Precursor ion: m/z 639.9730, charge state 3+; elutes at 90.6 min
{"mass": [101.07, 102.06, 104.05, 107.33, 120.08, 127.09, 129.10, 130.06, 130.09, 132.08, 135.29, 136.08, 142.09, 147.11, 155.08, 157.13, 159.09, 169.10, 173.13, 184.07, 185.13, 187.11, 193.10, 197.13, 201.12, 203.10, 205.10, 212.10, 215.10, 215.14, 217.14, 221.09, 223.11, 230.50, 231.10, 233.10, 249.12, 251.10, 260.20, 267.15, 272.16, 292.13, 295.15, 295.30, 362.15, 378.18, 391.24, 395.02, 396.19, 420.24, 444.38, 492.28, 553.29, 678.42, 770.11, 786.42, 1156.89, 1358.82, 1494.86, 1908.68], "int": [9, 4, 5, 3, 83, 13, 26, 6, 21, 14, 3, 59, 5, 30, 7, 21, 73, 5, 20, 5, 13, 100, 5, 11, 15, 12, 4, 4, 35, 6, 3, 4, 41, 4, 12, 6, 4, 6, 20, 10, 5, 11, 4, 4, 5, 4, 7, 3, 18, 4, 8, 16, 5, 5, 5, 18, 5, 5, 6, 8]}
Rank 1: DVLTEADDSWFFTMLK (prob. 90%)
Calculated monoisotopic mass: 1916.8866 Da | Precursor mass error: +5.5 ppm | Matched intensity: 60% | Bonds covered: 6 of 15 | Protein match: Methyl-accepting transducer domain-containing protein (HMPREF9195_01972, A0AA87NPC6) | Neutral mass: 1916.897 Da | Stretches of unproven order: D1-V2, L3-W10
Fragment ions: 187.11 a2+ | 120.08 imm F | 159.09 imm W | 215.10 b2+ | 147.11 y1+ | 129.10 y1-H2O+ | 130.09 y1-NH3+ | 260.20 y2+ | 396.19 internal FFT | 786.42 y6+ | 492.28 y4+ | 231.10 internal TE | 203.10 internal TE-CO | 197.13 internal LT-H2O | 267.15 internal FF-CO | 391.24 y3+ | 233.10 internal TM | 215.14 internal LT | 104.05 imm M | 205.10 internal TM-CO | 295.15 internal FF | 378.18 internal FFT-H2O | 249.12 internal FT | 102.06 imm E

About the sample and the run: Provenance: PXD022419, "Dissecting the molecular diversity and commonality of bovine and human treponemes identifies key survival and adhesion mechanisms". Sample conditions: material: cell pellet. Enzymatic digestion was performed using trypsin. Note that the instrument was Q Exactive.